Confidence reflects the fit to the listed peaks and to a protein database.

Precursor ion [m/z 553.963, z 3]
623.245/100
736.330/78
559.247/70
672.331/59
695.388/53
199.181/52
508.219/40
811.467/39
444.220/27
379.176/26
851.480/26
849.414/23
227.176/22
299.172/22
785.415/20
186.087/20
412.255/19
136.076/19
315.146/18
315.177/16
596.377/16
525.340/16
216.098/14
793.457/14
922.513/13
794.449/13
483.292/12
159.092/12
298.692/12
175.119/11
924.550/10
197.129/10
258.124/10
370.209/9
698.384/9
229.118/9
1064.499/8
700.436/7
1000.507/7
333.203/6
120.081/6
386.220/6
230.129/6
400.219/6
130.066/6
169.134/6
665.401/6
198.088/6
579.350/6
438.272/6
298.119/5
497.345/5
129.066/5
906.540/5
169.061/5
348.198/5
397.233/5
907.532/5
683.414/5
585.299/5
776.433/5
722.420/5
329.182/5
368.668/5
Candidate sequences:
#1 LIGQLASQILDEGM[Oxidation]R (secure)
Modifications: oxidation on M14
Calculated mass: 1658.8662 Da
Intensity explained: 73%
Bonds covered: 11 of 14
From protein: Type VI secretion system contractile sheath large subunit (tssC, Q0JYF9)
Position in protein: 51-65
Order taken from the database: G3-Q4, G13-M14
Assigned peaks: {"175.119": "y1 +R", "379.176": "y3 +GM[Oxidation]", "508.219": "y4 +E", "623.245": "y5 +D", "736.330": "y6 +L", "368.668": "y6^2", "849.414": "y7 +I", "1064.499": "y9 +SQ", "227.176": "b2 +LI", "412.255": "b4 +GQ", "525.340": "b5 +L", "596.377": "b6 +A", "683.414": "b7 +S", "811.467": "b8 +Q", "924.550": "b9 +I", "315.177": "y3-64", "444.220": "y4-64", "559.247": "y5-64", "672.331": "y6-64", "785.415": "y7-64", "1000.507": "y9-64", "579.350": "b6-17", "665.401": "b7-18", "793.457": "b8-18", "906.540": "b9-18", "907.532": "b9-17", "199.181": "a2", "497.345": "a5", "186.087": "internal GQ", "198.088": "internal SQ-18", "216.098": "internal SQ", "229.118": "internal LD", "299.172": "internal IGQ", "329.182": "internal SQI", "370.209": "internal GQLA", "400.219": "internal QLAS"}

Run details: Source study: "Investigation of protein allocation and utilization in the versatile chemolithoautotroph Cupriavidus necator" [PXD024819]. This one is from Cupriavidus necator H16. Experimental condition: strain: H16 (DSM 428); genome: GCA_000009285.2; material: whole cells; setting: chemostat steady state; medium: minimal medium, ammonium limitation (fructose carbon source); dilution rate: 0.25 per hour. Digestion was done with trypsin. Run on Q Exactive HF, fragmented with HCD.